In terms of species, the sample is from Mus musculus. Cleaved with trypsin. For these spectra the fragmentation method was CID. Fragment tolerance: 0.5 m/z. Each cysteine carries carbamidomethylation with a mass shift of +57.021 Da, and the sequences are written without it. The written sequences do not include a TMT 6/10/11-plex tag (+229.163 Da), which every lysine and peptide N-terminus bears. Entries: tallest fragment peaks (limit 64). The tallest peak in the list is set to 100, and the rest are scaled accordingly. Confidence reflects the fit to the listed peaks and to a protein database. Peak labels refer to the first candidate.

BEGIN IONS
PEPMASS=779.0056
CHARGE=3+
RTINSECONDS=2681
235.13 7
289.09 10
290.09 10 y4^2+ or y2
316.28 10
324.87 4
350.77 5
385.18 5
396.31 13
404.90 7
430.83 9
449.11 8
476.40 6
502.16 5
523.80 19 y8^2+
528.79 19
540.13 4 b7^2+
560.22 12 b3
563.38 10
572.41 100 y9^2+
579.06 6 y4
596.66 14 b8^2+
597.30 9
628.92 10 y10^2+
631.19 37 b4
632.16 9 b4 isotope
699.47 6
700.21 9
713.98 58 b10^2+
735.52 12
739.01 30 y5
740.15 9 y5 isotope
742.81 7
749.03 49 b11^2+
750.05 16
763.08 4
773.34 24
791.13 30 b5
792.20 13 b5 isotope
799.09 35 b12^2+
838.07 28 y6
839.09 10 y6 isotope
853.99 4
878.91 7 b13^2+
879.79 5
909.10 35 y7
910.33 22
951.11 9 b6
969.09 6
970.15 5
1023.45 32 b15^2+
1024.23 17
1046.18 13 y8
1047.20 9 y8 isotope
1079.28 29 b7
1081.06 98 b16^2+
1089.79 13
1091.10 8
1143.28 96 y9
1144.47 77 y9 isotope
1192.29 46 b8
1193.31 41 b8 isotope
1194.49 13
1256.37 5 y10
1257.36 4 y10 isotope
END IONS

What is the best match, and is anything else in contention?
GSWACCQLPHAVCCEDR (confidence 99%)

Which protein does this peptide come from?
Progranulin (Grn, P28798), residues 460 to 476.